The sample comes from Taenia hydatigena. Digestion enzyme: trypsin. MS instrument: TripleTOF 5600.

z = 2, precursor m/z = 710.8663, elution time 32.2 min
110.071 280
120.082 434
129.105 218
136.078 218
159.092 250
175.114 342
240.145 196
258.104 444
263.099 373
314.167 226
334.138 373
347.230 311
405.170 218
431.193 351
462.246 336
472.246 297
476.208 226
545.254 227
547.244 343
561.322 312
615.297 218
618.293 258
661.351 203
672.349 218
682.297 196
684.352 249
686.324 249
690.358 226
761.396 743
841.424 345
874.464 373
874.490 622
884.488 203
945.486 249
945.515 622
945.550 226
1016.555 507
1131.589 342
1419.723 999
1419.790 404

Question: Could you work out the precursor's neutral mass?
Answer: Neutral mass = 2 × (m/z − 1.00728) = 1419.718 Da.

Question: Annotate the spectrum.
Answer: y3 +SIK = 347.230, y4 +D = 462.246, y5 +V = 561.322, y6 +E = 690.358, y7 +A = 761.396, y8 +I = 874.490, y9 +A = 945.515, y10 +A = 1016.555, y11 +D = 1131.589, b4 = 405.170, b5 +A = 476.208, b6 +A = 547.244, y6-H2O = 672.349, int(DAA) = 258.104, int(IAE) = 314.167, int(AFD) = 334.138, imm. F = 120.082

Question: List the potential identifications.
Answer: AAFDAAIAEVDSIK, 99%

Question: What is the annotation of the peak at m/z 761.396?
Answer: The peak at m/z 761.396 is assigned to y7, which represents the last 7 residues (AEVDSIK), charge 1+.